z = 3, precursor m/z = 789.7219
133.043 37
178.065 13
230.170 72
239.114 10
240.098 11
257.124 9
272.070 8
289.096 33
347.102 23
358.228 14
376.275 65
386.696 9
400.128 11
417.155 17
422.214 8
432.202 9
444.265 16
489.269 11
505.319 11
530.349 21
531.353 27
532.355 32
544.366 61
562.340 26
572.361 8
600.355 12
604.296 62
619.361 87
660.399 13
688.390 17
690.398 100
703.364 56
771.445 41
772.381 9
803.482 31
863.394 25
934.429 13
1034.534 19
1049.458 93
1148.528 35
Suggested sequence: [TMT6plex]-QMDVC[Carbamidomethyl]ADVC[Carbamidomethyl]QQIAGGEK[TMT6plex] [0.99]
Modified residues: a TMT 6/10/11-plex tag on the N-terminus, carbamidomethylation on C5, carbamidomethylation on C9 and a TMT 6/10/11-plex tag on K17
Elemental formula: C91[13C]8H165N25[15N]2O33S3
Theoretical neutral mass: 2366.1434 Da
Error: +0.2 ppm
Share of listed intensity explained: 70%
Bonds covered: 14 of 16
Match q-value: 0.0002
Residues whose order the peaks leave open: C9-Q11
Explained peaks:
* 376.275 = y1
* 505.319 = y2
* 562.340 = y3
* 619.361 = y4
* 690.398 = y5
* 803.482 = y6
* 358.228 = b1
* 489.269 = b2
* 604.296 = b3
* 703.364 = b4
* 863.394 = b5
* 934.429 = b6
* 1049.458 = b7
* 1148.528 = b8
* 257.124 = QQ internal
* 289.096 = C[Carbamidomethyl]Q internal
* 347.102 = C[Carbamidomethyl]AD internal
* 417.155 = C[Carbamidomethyl]QQ internal
* 133.043 = immonium C(cam)
* 230.170 = whole tag

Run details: Proteolysis: trypsin.